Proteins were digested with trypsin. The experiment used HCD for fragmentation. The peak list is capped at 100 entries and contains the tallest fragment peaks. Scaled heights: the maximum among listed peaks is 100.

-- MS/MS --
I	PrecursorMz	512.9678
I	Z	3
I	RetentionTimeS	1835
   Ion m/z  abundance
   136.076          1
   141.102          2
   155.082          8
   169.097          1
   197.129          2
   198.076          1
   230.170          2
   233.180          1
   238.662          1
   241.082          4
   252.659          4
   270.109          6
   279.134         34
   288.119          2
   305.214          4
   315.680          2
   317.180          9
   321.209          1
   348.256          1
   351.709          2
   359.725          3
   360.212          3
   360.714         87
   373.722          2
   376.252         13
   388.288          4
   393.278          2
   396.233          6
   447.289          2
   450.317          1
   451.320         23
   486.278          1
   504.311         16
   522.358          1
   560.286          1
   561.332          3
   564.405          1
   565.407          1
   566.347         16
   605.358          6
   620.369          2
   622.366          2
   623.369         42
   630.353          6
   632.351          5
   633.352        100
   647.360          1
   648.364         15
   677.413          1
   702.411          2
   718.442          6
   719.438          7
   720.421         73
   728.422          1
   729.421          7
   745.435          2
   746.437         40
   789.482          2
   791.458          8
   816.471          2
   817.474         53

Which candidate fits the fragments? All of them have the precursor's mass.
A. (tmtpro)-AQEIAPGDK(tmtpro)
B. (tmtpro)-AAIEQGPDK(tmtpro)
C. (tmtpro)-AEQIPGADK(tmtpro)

Chosen: A ((tmtpro)-AQEIAPGDK(tmtpro)).

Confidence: 0.99
Assigned peaks:
141.102 → internal AP-CO
155.082 → internal PG
169.097 → internal AP
270.109 → internal PGD
305.214 → cleaved tag
348.256 → a1
351.709 → y4-H2O 2+
360.714 → y4 2+
376.252 → b1
396.233 → y5 2+
451.320 → y1
504.311 → b2
566.347 → y2
605.358 → a3
623.369 → y3
633.352 → b3
702.411 → y4-H2O
718.442 → a4
720.421 → y4
728.422 → b4-H2O
746.437 → b4
789.482 → a5
791.458 → y5
817.474 → b5